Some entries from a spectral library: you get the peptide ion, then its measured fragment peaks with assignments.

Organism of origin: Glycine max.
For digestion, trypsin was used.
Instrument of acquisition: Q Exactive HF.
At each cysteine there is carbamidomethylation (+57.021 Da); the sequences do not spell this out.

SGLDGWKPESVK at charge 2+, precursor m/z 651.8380
Mz=101.072 | abundance=62
Mz=110.072 | abundance=69
Mz=117.066 | abundance=64 | id=a(2)
Mz=117.103 | abundance=47
Mz=120.081 | abundance=149
Mz=129.066 | abundance=45
Mz=129.102 | abundance=882 | id=y(1)-H2O
Mz=130.087 | abundance=443 | id=y(1)-NH3
Mz=136.076 | abundance=999
Mz=143.118 | abundance=78 | id=internal GL-CO
Mz=145.061 | abundance=161 | id=b(2)
Mz=145.098 | abundance=136
Mz=147.113 | abundance=691 | id=y(1)
Mz=157.097 | abundance=46
Mz=159.092 | abundance=211 | id=imm W
Mz=159.113 | abundance=43
Mz=171.113 | abundance=51 | id=internal GL
Mz=172.072 | abundance=62
Mz=173.092 | abundance=145
Mz=175.119 | abundance=289
Mz=183.113 | abundance=87
Mz=183.150 | abundance=63
Mz=185.091 | abundance=59
Mz=187.144 | abundance=142
Mz=199.108 | abundance=43 | id=internal PE-CO
Mz=200.140 | abundance=84
Mz=201.124 | abundance=58 | id=internal LD-CO
Mz=215.139 | abundance=170
Mz=219.112 | abundance=52
Mz=227.103 | abundance=62 | id=internal PE
Mz=228.135 | abundance=53
Mz=229.119 | abundance=143 | id=internal LD
Mz=243.133 | abundance=45
Mz=246.181 | abundance=129 | id=y(2)
Mz=258.145 | abundance=169 | id=b(3)
Mz=276.167 | abundance=146
Mz=286.142 | abundance=47 | id=internal GLD
Mz=296.123 | abundance=48 | id=internal PES-H2O
Mz=314.135 | abundance=78 | id=internal PES
Mz=333.214 | abundance=231 | id=y(3)
Mz=352.690 | abundance=144
Mz=359.135 | abundance=86 | id=internal DGW
Mz=373.172 | abundance=73 | id=b(4)
Mz=395.193 | abundance=67
Mz=413.200 | abundance=140 | id=internal PESV
Mz=465.754 | abundance=46 | id=y(8)++
Mz=466.255 | abundance=50 | id=y(8)++ iso1
Mz=487.259 | abundance=68
Mz=492.294 | abundance=59
Mz=514.235 | abundance=54
Mz=523.274 | abundance=137 | id=y(9)++
Mz=541.295 | abundance=170 | id=y(5)-H2O
Mz=559.310 | abundance=961 | id=y(5)
Mz=570.266 | abundance=49 | id=b(11)-NH3++
Mz=579.807 | abundance=62 | id=y(10)++
Mz=588.277 | abundance=68 | id=a(6)
Mz=607.310 | abundance=53
Mz=608.329 | abundance=119 | id=y(11)++
Mz=616.271 | abundance=58 | id=b(6)
Mz=687.397 | abundance=207 | id=y(6)
Mz=704.371 | abundance=223
Mz=930.496 | abundance=220 | id=y(8)
Mz=1045.520 | abundance=212 | id=y(9)
Reliability: 0.99

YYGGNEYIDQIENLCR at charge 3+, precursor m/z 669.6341
Mz=143.118 | abundance=49
Mz=147.113 | abundance=207
Mz=157.133 | abundance=38
Mz=159.091 | abundance=162
Mz=170.059 | abundance=48
Mz=173.128 | abundance=47
Mz=175.119 | abundance=332 | id=y(1)
Mz=183.112 | abundance=45
Mz=185.164 | abundance=66
Mz=187.144 | abundance=56
Mz=197.128 | abundance=110
Mz=201.123 | abundance=118 | id=internal ID-CO
Mz=215.139 | abundance=56
Mz=226.081 | abundance=65 | id=internal NE-H2O
Mz=228.134 | abundance=44 | id=internal NL
Mz=229.095 | abundance=47 | id=internal GGN
Mz=229.118 | abundance=114 | id=internal ID
Mz=231.113 | abundance=66
Mz=242.149 | abundance=58 | id=internal QI
Mz=244.092 | abundance=289 | id=internal NE
Mz=244.167 | abundance=48
Mz=248.139 | abundance=67
Mz=249.159 | abundance=56
Mz=258.123 | abundance=43
Mz=274.120 | abundance=40 | id=internal LC
Mz=299.139 | abundance=264 | id=a(2)
Mz=299.169 | abundance=47
Mz=312.156 | abundance=41
Mz=318.123 | abundance=62 | id=y(2)-NH3
Mz=327.133 | abundance=42 | id=b(2)
Mz=335.148 | abundance=197 | id=y(2)
Mz=339.167 | abundance=57
Mz=357.179 | abundance=50 | id=internal IDQ
Mz=358.135 | abundance=47 | id=internal GGNE
Mz=358.176 | abundance=44
Mz=392.158 | abundance=50 | id=internal YGGN
Mz=407.156 | abundance=39 | id=internal NEY
Mz=448.233 | abundance=139 | id=y(3)
Mz=476.178 | abundance=148
Mz=504.173 | abundance=59
Mz=521.198 | abundance=104
Mz=545.255 | abundance=43 | id=y(4)-NH3
Mz=562.277 | abundance=433 | id=y(4)
Mz=639.242 | abundance=149
Mz=666.247 | abundance=39 | id=b(6)-H2O
Mz=667.239 | abundance=125 | id=b(6)-NH3
Mz=673.309 | abundance=131 | id=y(5)-H2O
Mz=674.296 | abundance=113 | id=y(5)-NH3
Mz=684.264 | abundance=239 | id=b(6)
Mz=691.317 | abundance=999 | id=y(5)
Mz=754.387 | abundance=43
Mz=759.443 | abundance=41
Mz=802.309 | abundance=45
Mz=804.404 | abundance=390 | id=y(6)
Mz=847.321 | abundance=57 | id=b(7)
Mz=868.483 | abundance=54
Mz=887.477 | abundance=44
Mz=915.424 | abundance=187 | id=y(7)-NH3
Mz=932.462 | abundance=212 | id=y(7)
Mz=962.472 | abundance=121
Mz=1047.492 | abundance=313 | id=y(8)
Mz=1109.625 | abundance=53
Mz=1160.569 | abundance=52 | id=y(9)
Mz=1161.545 | abundance=49
Reliability: 0.99

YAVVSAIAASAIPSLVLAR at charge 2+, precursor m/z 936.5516
Mz=129.102 | abundance=40
Mz=130.064 | abundance=60
Mz=136.075 | abundance=233 | id=imm Y
Mz=143.118 | abundance=30 | id=internal AV-CO
Mz=147.112 | abundance=30
Mz=171.112 | abundance=55 | id=internal AV
Mz=171.149 | abundance=37 | id=internal VV-CO
Mz=175.118 | abundance=187 | id=y(1)
Mz=187.107 | abundance=34 | id=internal VS
Mz=199.143 | abundance=28 | id=internal VV
Mz=207.112 | abundance=161 | id=a(2)
Mz=225.124 | abundance=28
Mz=235.107 | abundance=600 | id=b(2)
Mz=240.134 | abundance=28 | id=internal VSA-H2O
Mz=258.145 | abundance=34 | id=internal VSA
Mz=261.124 | abundance=29
Mz=270.179 | abundance=42 | id=internal AVV
Mz=272.160 | abundance=52 | id=internal SAI
Mz=289.154 | abundance=63
Mz=298.176 | abundance=35 | id=internal IPS
Mz=304.129 | abundance=46
Mz=306.145 | abundance=31
Mz=311.170 | abundance=32
Mz=322.139 | abundance=104
Mz=328.560 | abundance=34
Mz=334.175 | abundance=489 | id=b(3)
Mz=339.202 | abundance=42
Mz=343.197 | abundance=50 | id=internal SAIA
Mz=359.240 | abundance=66 | id=y(3)
Mz=371.228 | abundance=42 | id=internal VSAI
Mz=375.165 | abundance=298
Mz=393.176 | abundance=147
Mz=396.223 | abundance=42
Mz=397.243 | abundance=55 | id=internal PSLV
Mz=403.199 | abundance=51
Mz=405.253 | abundance=45
Mz=414.232 | abundance=63
Mz=433.246 | abundance=64 | id=b(4)
Mz=474.234 | abundance=352
Mz=492.245 | abundance=256
Mz=510.323 | abundance=46
Mz=559.283 | abundance=55
Mz=573.304 | abundance=137 | id=b(6)-H2O
Mz=581.378 | abundance=40
Mz=587.316 | abundance=66
Mz=591.315 | abundance=135 | id=b(6)
Mz=605.327 | abundance=56
Mz=676.365 | abundance=63
Mz=704.400 | abundance=56 | id=b(7)
Mz=738.449 | abundance=64 | id=y(7)-NH3
Mz=755.475 | abundance=849 | id=y(7)
Mz=775.435 | abundance=66 | id=b(8)
Mz=868.561 | abundance=364 | id=y(8)
Mz=939.592 | abundance=400 | id=y(9)
Mz=1026.628 | abundance=701 | id=y(10)
Mz=1097.666 | abundance=802 | id=y(11)
Mz=1151.662 | abundance=49
Mz=1168.699 | abundance=999 | id=y(12)
Mz=1168.950 | abundance=45
Mz=1281.784 | abundance=588 | id=y(13)
Mz=1352.832 | abundance=181 | id=y(14)
Mz=1439.845 | abundance=368 | id=y(15)
Mz=1441.872 | abundance=64
Mz=1538.932 | abundance=57 | id=y(16)
Reliability: 0.99

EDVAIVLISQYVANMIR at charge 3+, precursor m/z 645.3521
Mz=136.075 | abundance=441 | id=imm Y
Mz=157.133 | abundance=51 | id=internal AI-CO
Mz=171.112 | abundance=90 | id=internal VA
Mz=175.119 | abundance=305 | id=y(1)
Mz=181.060 | abundance=109
Mz=185.127 | abundance=142 | id=internal AI
Mz=185.164 | abundance=149 | id=internal IV-CO
Mz=186.087 | abundance=42 | id=internal AN
Mz=199.071 | abundance=153
Mz=199.180 | abundance=184 | id=internal LI-CO
Mz=201.123 | abundance=106 | id=internal IS
Mz=213.159 | abundance=261 | id=internal IV
Mz=216.097 | abundance=313 | id=internal SQ
Mz=217.081 | abundance=41 | id=a(2)
Mz=227.065 | abundance=134 | id=b(2)-H2O
Mz=227.175 | abundance=55 | id=internal LI
Mz=235.143 | abundance=111
Mz=245.076 | abundance=327 | id=b(2)
Mz=271.176 | abundance=49 | id=y(2)-NH3
Mz=284.197 | abundance=241 | id=internal VAI
Mz=285.156 | abundance=50 | id=internal VAN
Mz=286.139 | abundance=48 | id=internal DVA
Mz=288.202 | abundance=118 | id=y(2)
Mz=296.197 | abundance=41
Mz=298.139 | abundance=224
Mz=311.171 | abundance=37
Mz=317.126 | abundance=99 | id=internal ANM
Mz=326.134 | abundance=406 | id=b(3)-H2O
Mz=326.243 | abundance=151 | id=internal IVL
Mz=344.145 | abundance=263 | id=b(3)
Mz=358.159 | abundance=41
Mz=369.177 | abundance=36
Mz=379.160 | abundance=171 | id=internal SQY
Mz=397.170 | abundance=563 | id=b(4)-H2O
Mz=397.279 | abundance=168 | id=internal AIVL
Mz=399.225 | abundance=56 | id=internal DVAI
Mz=415.180 | abundance=300 | id=b(4)
Mz=416.191 | abundance=52
Mz=419.242 | abundance=56 | id=y(3)
Mz=457.231 | abundance=39
Mz=482.263 | abundance=109
Mz=493.257 | abundance=38
Mz=500.274 | abundance=48 | id=a(5)
Mz=510.253 | abundance=213 | id=b(5)-H2O
Mz=516.259 | abundance=37 | id=y(4)-NH3
Mz=528.266 | abundance=342 | id=b(5)
Mz=533.283 | abundance=301 | id=y(4)
Mz=589.301 | abundance=38 | id=y(10)-NH3++
Mz=604.321 | abundance=999 | id=y(5)
Mz=609.319 | abundance=168 | id=b(6)-H2O
Mz=627.334 | abundance=364 | id=b(6)
Mz=686.372 | abundance=39
Mz=703.390 | abundance=767 | id=y(6)
Mz=720.426 | abundance=37
Mz=722.411 | abundance=43 | id=b(7)-H2O
Mz=740.415 | abundance=179 | id=b(7)
Mz=866.453 | abundance=746 | id=y(7)
Mz=977.492 | abundance=54 | id=y(8)-NH3
Mz=978.494 | abundance=86
Mz=981.389 | abundance=38
Mz=994.507 | abundance=226 | id=y(8)
Mz=1064.527 | abundance=135 | id=y(9)-NH3
Mz=1081.540 | abundance=546 | id=y(9)
Mz=1194.630 | abundance=193 | id=y(10)
Reliability: 0.99

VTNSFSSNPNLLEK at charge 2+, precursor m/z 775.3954
Mz=110.071 | abundance=84
Mz=120.080 | abundance=356 | id=imm F
Mz=128.106 | abundance=237
Mz=129.066 | abundance=40
Mz=129.102 | abundance=246 | id=y(1)-H2O
Mz=130.086 | abundance=91 | id=y(1)-NH3
Mz=136.075 | abundance=233
Mz=147.112 | abundance=316 | id=y(1)
Mz=155.061 | abundance=45
Mz=155.117 | abundance=53
Mz=173.128 | abundance=397 | id=a(2)
Mz=174.088 | abundance=68 | id=internal NS-CO
Mz=175.118 | abundance=105
Mz=183.113 | abundance=130 | id=b(2)-H2O
Mz=184.070 | abundance=57 | id=internal NS-H2O
Mz=195.087 | abundance=53
Mz=201.123 | abundance=495 | id=b(2)
Mz=202.081 | abundance=322 | id=internal NS
Mz=207.112 | abundance=128 | id=internal SF-CO
Mz=212.102 | abundance=223 | id=internal NP
Mz=215.140 | abundance=72
Mz=216.097 | abundance=280 | id=internal TN
Mz=226.080 | abundance=54
Mz=235.107 | abundance=106 | id=internal SF
Mz=258.145 | abundance=238 | id=y(2)-H2O
Mz=275.175 | abundance=65
Mz=276.156 | abundance=219 | id=y(2)
Mz=285.120 | abundance=220 | id=internal TNS-H2O
Mz=297.154 | abundance=112 | id=b(3)-H2O
Mz=303.131 | abundance=93 | id=internal TNS
Mz=304.129 | abundance=104
Mz=325.187 | abundance=337 | id=internal PNL
Mz=331.140 | abundance=87 | id=internal NSF-H2O
Mz=349.150 | abundance=127 | id=internal NSF
Mz=350.912 | abundance=66
Mz=357.177 | abundance=65
Mz=384.188 | abundance=128 | id=b(4)-H2O
Mz=389.239 | abundance=335 | id=y(3)
Mz=393.248 | abundance=69
Mz=402.194 | abundance=83 | id=b(4)
Mz=438.271 | abundance=122 | id=internal PNLL
Mz=502.321 | abundance=89 | id=y(4)
Mz=504.245 | abundance=92
Mz=567.318 | abundance=213
Mz=613.287 | abundance=91
Mz=713.415 | abundance=913 | id=y(6)
Mz=827.466 | abundance=252 | id=y(7)
Mz=914.498 | abundance=355 | id=y(8)
Mz=915.488 | abundance=126
Mz=1001.524 | abundance=999 | id=y(9)
Mz=1045.942 | abundance=90
Mz=1148.597 | abundance=531 | id=y(10)
Mz=1149.585 | abundance=114
Mz=1235.620 | abundance=257 | id=y(11)
Mz=1350.648 | abundance=122
Reliability: 0.99